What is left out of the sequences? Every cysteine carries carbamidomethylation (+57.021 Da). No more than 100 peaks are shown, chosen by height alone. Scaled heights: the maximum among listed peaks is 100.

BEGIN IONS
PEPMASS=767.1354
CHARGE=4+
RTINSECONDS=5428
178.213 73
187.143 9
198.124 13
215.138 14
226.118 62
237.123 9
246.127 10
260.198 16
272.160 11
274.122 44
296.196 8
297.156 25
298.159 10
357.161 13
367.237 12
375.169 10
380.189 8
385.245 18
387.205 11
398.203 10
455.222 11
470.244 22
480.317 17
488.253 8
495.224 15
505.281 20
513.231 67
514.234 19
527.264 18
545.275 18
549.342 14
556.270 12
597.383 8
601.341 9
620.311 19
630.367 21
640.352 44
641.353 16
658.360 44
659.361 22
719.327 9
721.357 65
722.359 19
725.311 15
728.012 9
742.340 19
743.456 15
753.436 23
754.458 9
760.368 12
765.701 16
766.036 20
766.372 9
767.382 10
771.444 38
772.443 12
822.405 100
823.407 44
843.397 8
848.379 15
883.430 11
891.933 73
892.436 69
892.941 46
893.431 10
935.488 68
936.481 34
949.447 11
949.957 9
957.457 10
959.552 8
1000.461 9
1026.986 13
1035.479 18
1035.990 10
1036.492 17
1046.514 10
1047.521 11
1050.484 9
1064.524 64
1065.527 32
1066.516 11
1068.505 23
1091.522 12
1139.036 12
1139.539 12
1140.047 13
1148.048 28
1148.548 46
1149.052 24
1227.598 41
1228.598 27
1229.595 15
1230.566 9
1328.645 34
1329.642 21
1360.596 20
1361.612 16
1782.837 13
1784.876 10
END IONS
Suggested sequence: LCLTLGIPQATDPDK(gg)TYELTTDNMLK
Confidence: 0.99
Modifications: a diglycine remnant of ubiquitin on K15
Molecular formula: C132H217N33O46S2
Mass error: +0.9 ppm
Intensity explained: 76%
Backbone bonds with an ion: 19 of 25
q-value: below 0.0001
Source protein: E3 ubiquitin-protein ligase RNF213 (RNF213, Q63HN8)
Protein positions: 2377-2402
Protein's organism: Homo sapiens
Measured neutral mass: 3064.512 Da
Residues the ladder does not order: L1-C2, P8-Q9, A10-T11, D14-K15, N23-M24, L25-K26
Assignments: 822.405: y7; 891.933: y14++; 892.436: y14++ isotope; 935.488: y8; 513.231: internal PQATD; 721.357: y6; 1064.524: y9; 226.118: internal PQ; 1148.548: y19++ isotope; 892.941: y14++ 2nd isotope; 274.122: b2; 658.360: b6; 823.407: y7 isotope; 640.352: b6-H2O; 1227.598: y10; 771.444: b7; 1328.645: y11; 1065.527: y9 isotope; 1148.048: y19++; 1228.598: y10 isotope; 297.156: internal PQA; 1149.052: y19++ 2nd isotope; 753.436: b7-H2O; 470.244: b4-H2O; 659.361: b6 isotope; 1329.642: y11 isotope; 630.367: a6; 505.281: y4; 722.359: y6 isotope; 620.311: y5; 514.234: internal PQATD isotope; 385.245: internal LTLG; 1035.479: y17++; 1036.492: y17++ 2nd isotope; 641.353: b6-H2O isotope; 260.198: y2; 1229.595: y10 2nd isotope; 848.379: internal PDK(gg)TYE; 215.138: internal LT; 198.124: internal PQ-CO; 1140.047: y19-H2O++ 2nd isotope; 1026.986: y17-NH3++; 357.161: internal CLT-H2O; 1782.837: y14; 772.443: b7 isotope; 1139.036: y19-H2O++; 556.270: internal PDK(gg)T; 1139.539: y19-H2O++ isotope; 272.160: internal TLG; 949.447: y15++; 455.222: internal PDK(gg); 1047.521: y9-H2O isotope; 387.205: b3; 883.430: y14-NH3++; 246.127: a2; 1035.990: y17++ isotope; 398.203: internal PQAT; 298.159: internal PQA isotope; 1046.514: y9-H2O; 375.169: internal CLT; 601.341: b5; 949.957: y15++ isotope; 187.143: internal LT-CO; 843.397: y13++; 488.253: b4

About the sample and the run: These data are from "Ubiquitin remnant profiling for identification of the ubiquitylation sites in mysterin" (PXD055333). Species of origin: Homo sapiens. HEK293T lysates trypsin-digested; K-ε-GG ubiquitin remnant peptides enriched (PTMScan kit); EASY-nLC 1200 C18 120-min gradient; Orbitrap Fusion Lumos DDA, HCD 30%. For digestion, trypsin was used. Mass spectrometer Orbitrap Fusion Lumos, fragmentation HCD.